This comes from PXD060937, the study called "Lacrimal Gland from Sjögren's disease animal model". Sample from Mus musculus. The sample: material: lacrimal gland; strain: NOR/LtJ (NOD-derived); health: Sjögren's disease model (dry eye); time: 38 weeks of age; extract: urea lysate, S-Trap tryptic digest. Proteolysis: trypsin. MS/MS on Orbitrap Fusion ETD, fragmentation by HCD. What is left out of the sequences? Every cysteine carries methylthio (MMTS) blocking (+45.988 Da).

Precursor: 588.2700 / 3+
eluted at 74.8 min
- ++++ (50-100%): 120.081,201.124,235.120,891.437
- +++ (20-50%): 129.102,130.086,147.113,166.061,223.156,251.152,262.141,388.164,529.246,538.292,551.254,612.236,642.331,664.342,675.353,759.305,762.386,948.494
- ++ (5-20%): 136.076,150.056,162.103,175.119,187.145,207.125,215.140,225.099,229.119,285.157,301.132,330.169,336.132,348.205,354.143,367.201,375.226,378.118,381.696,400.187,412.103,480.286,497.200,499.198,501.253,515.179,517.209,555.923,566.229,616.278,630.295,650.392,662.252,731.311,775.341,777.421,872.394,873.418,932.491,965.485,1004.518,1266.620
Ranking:
1. PHLCDFLESHYLDK (prob. 0.99)
Molecular formula: C79H115N19O23S2; Calculated monoisotopic mass: 1761.7855 Da; Intensity explained: 72%; Backbone bonds with an ion: 13 of 13; Order not fixed by the main ion series: none
Ion assignments: b2 235.120, internal LD-28 201.124, imm. F 120.081, y7 891.437, y4 538.292, b6 759.305, y6 762.386, b5 612.236, y1 147.113, y2 262.141, y1-17 130.086, y1-18 129.102, internal HL 251.152, internal SHY 388.164, internal HYLD 529.246, y5 675.353, internal HL-28 223.156, y7-18 873.418, imm. Y 136.076, internal SH 225.099, a2 207.125, internal HLCD 515.179, y3 375.226, y8 1004.518, internal ESH 354.143, internal LD 229.119, internal LCD 378.118, a6 731.311, internal ESHY 517.209, internal HY 301.132, b7 872.394, internal ESH-18 336.132, internal CDF 412.103, y13^3+ 555.923, b3 348.205, b4 497.200, y10 1266.620, internal SHYL 501.253, y6^2+ 381.696, internal LES 330.169